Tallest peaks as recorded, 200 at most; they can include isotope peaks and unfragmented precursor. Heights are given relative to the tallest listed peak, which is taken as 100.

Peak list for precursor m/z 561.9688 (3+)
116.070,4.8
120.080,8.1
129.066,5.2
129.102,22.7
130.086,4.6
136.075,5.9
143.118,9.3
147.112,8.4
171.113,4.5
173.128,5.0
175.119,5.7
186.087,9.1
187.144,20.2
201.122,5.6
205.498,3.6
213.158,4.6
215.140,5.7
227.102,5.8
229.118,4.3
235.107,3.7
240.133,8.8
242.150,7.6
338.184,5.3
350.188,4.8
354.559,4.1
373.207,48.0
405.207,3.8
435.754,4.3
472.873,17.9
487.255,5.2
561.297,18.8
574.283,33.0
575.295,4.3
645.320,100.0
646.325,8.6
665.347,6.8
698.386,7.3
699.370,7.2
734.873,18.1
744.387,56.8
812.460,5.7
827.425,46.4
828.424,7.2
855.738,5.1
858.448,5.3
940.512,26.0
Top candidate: GAIQKAEEIVASNPEK
Conf.: 99%
Formula: C72H122N20O26 | Monoisotopic mass: 1682.8839 Da | Cleavages seen: 10 of 15 | From protein: Cysteine synthase A (cysK, P0ABK6) | Residues: 122-137 | Stretches of unproven order: G1-A2, Q4-E7, P14-E15
Explained peaks:
mz,ion
129.066,b_2+
129.102,y_1-H2O+
130.086,y_1-NH3+
143.118,VA-CO internal
147.112,y_1+
171.113,VA internal
213.158,IV internal
227.102,PE internal
242.150,b_3+
373.207,y_3+
405.207,b_8-H2O++
487.255,y_4+
574.283,y_5+
645.320,y_6+
646.325,y_6+ M+1
698.386,b_7+
744.387,y_7+
827.425,b_8+
828.424,b_8+ M+1
940.512,b_9+

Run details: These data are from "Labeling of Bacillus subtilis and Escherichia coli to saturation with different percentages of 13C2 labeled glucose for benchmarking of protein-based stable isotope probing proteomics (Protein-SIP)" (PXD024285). The study covers Escherichia coli and Bacillus subtilis subsp. subtilis 6051-HGW. Recorded for this sample: strain: K12; material: cells; medium: M9 minimal medium with glucose; treatment: glucose-2-13C labeling; dose: 0% 13C2 glucose (natural abundance). Peptides were generated by digestion with trypsin. Instrument used: Q Exactive Plus. Fragmentation used: HCD.